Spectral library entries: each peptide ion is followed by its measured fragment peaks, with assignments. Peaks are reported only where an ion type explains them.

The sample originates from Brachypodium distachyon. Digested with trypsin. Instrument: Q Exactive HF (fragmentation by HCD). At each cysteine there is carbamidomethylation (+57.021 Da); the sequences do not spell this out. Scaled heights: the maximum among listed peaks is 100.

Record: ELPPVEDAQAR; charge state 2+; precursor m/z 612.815
-----
Peak: 491.751 / 100 (y9 2+)
Peak: 885.442 / 29 (y8)
Peak: 443.225 / 22 (y8 2+)
Peak: 215.139 / 16 (a2)
Peak: 689.324 / 15 (y6)
Peak: 982.496 / 13 (y9)
Peak: 175.119 / 11 (y1)
Peak: 445.252 / 9 (y4)
Peak: 788.393 / 9 (y7)
Peak: 197.129 / 8 (int(PV))
Peak: 169.134 / 7 (int(PV-CO))
Peak: 560.279 / 6 (y5)
Peak: 243.134 / 6 (b2)
Peak: 538.251 / 3 (int(PPVED))
Peak: 195.112 / 2 (int(PP))
Peak: 294.180 / 2 (int(PPV))
Peak: 225.123 / 2 (b2-H2O)
Peak: 158.092 / 2 (y1-NH3)
Peak: 423.224 / 2 (int(PPVE))
Peak: 326.173 / 2 (int(PVE))
Peak: 246.156 / 1 (y2)
-----
Match probability: 0.99

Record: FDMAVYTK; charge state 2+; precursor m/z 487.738
-----
Peak: 120.081 / 100 (immonium F)
Peak: 129.102 / 21 (y1-H2O)
Peak: 235.108 / 19 (a2)
Peak: 263.101 / 13 (b2)
Peak: 248.160 / 12 (y2)
Peak: 411.225 / 11 (y3)
Peak: 827.391 / 10 (y7)
Peak: 712.367 / 10 (y6)
Peak: 147.113 / 9 (y1)
Peak: 581.327 / 8 (y5)
Peak: 130.087 / 7 (y1-NH3)
Peak: 136.076 / 7 (immonium Y)
Peak: 318.112 / 7 (int(DMA))
Peak: 203.084 / 7 (int(MA))
Peak: 510.290 / 6 (y4)
Peak: 302.154 / 5 (int(MAV))
Peak: 230.149 / 5 (y2-H2O)
Peak: 171.113 / 5 (int(AV))
Peak: 417.180 / 4 (int(DMAV))
Peak: 175.089 / 3 (int(MA-CO))
-----
Match probability: 0.99